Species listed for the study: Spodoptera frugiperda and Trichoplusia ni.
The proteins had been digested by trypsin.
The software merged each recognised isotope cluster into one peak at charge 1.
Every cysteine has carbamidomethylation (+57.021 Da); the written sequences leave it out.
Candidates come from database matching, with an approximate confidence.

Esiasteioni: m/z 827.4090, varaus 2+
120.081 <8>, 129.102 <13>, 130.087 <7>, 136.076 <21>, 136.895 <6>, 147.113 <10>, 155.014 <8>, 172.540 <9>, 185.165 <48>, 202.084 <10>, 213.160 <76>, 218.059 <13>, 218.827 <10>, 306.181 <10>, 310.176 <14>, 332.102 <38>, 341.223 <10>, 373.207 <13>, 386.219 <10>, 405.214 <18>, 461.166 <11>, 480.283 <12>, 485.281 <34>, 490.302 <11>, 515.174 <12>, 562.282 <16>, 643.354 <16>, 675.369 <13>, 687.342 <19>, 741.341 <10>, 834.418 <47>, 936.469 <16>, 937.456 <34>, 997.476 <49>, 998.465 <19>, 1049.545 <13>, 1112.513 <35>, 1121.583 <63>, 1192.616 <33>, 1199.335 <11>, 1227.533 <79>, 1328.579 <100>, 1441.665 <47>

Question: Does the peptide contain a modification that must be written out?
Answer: No modification to report.

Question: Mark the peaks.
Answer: 1328.579 is y11, 1227.533 is y10, 213.160 is b2, 997.476 is y8, 185.165 is a2, 834.418 is y7, 1441.665 is y12, 1112.513 is y9, 485.281 is y4, 136.076 is Y immonium, 687.342 is y6, 386.219 is y3, 120.081 is F immonium

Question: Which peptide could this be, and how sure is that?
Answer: VLLTDDYFSDVNPR (99%)

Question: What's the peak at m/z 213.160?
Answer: m/z 213.160 is due to b2, that is, the first 2 residues (VL), charge 1+.

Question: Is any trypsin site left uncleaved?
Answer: No.

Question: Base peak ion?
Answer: What appears at m/z 1328.579 is y11, namely the last 11 residues (TDDYFSDVNPR), charge 1+.

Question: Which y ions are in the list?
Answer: y3, y4, y6, y7, y8, y9, y10, y11 and y12.